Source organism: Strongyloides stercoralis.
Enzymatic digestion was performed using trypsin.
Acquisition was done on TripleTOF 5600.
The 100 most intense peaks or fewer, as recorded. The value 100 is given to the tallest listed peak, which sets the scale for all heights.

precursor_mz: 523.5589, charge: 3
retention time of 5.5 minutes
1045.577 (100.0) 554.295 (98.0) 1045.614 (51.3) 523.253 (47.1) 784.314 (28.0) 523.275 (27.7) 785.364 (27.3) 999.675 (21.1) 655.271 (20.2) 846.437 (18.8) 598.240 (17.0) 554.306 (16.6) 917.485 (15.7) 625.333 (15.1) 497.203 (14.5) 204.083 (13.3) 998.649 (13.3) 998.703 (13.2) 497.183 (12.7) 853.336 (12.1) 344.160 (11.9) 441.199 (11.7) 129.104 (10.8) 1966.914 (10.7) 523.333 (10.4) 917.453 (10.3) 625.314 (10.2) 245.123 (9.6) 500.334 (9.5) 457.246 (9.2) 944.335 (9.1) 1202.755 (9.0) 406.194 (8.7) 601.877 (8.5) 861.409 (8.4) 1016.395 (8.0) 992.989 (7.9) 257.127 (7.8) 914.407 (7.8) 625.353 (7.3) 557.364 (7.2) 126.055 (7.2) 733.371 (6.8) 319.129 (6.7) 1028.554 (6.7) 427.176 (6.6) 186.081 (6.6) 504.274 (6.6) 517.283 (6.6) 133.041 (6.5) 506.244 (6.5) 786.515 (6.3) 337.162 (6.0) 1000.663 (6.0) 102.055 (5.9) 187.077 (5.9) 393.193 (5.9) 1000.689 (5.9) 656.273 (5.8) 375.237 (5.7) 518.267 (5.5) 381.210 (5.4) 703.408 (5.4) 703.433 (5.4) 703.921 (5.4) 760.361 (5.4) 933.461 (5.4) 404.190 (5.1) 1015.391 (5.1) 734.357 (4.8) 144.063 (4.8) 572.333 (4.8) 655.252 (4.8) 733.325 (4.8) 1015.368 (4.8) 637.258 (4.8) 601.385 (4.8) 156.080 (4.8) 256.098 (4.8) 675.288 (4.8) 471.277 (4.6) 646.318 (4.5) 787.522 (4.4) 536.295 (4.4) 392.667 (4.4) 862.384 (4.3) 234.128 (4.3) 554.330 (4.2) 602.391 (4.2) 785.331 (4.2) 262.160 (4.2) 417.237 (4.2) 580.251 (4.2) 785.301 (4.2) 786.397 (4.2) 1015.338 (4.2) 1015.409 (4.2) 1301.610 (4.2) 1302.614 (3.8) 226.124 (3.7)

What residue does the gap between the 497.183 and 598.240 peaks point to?
The distance between the peaks is 101.057, which fits the residue mass of threonine (T), 101.048.

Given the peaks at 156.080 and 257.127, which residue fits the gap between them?
Subtraction gives 101.047, which matches the residue mass of threonine (T) (101.048).

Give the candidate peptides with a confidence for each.
* HGAAC[Carbamidomethyl]TGEC[Carbamidomethyl]APISTH 0.99

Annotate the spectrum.
y5+ 554.30
b8+ 784.31
y7+ 785.36
b6+ 598.24
y6+ 625.33
b5+ 497.18
y3+ 344.16
y4+ 457.25
b9+ 944.34
y2+ 257.13
y8+ 914.41
b7-H2O++ 319.13
b4+ 337.16
immonium E 102.06
y7++ 393.19
b7+ 655.25
b10+ 1015.37
b7-H2O+ 637.26
y1+ 156.08

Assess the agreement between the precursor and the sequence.
Theoretical m/z 523.5575; mass error +2.6 ppm.